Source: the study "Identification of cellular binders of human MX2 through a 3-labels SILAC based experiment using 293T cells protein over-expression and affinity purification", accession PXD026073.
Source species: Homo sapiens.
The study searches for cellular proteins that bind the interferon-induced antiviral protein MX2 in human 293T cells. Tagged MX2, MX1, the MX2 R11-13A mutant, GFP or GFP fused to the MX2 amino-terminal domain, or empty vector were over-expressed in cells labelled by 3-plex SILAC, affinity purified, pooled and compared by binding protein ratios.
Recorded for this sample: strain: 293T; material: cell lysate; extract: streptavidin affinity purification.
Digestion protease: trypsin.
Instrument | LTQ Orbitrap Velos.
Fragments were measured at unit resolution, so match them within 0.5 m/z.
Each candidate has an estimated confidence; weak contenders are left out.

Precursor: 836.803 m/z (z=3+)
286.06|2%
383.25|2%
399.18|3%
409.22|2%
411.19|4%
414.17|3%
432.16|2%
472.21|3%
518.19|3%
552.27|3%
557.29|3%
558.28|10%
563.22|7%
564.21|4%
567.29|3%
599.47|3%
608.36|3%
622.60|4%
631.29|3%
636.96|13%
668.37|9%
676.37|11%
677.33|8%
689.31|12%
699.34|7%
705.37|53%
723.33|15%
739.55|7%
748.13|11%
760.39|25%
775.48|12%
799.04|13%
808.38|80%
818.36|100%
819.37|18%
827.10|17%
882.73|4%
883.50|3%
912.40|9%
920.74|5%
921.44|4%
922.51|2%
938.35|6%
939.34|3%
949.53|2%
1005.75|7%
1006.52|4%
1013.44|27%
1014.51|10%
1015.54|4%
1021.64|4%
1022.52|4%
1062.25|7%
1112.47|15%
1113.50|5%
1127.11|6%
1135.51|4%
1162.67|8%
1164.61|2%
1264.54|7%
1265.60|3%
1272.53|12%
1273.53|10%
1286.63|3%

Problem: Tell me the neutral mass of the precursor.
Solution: In daltons, 2507.387, from (m/z − 1.00728) × 3.

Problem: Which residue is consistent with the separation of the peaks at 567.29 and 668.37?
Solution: The step is 101.08; threonine (T) has residue mass 101.05 and matches it.

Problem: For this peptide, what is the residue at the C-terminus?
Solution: Arginine (R).

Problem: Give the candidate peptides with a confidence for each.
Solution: LAAELNK(+4.03)FMLEK(+4.03)VTEDTSSVLR(+6.02)
P(correct): 0.99

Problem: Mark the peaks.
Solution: 567.29 y5 | 668.37 y6 | 775.48 y20+++ | 799.04 b14++ | 912.40 y8 | 1013.44 y9 | 1014.51 y9 iso1 | 1112.47 y10 | 1113.50 y10 iso1 | 1127.11 y19++ | 1135.51 b10 | 1162.67 y20++ | 1164.61 b21++ | 1264.54 b11 | 1265.60 b11 iso1

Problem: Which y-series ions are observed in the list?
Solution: y5, y6, y8, y9, y10, y19 and y20.

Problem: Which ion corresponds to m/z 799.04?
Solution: It is b14++ at m/z 799.04: the first 14 residues (LAAELNKFMLEKVT), charge 2+.

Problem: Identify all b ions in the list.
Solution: b10, b11, b14 and b21.

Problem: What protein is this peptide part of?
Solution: Propionyl-CoA carboxylase alpha chain, mitochondrial (PCCA, P05165), residues 642 to 663.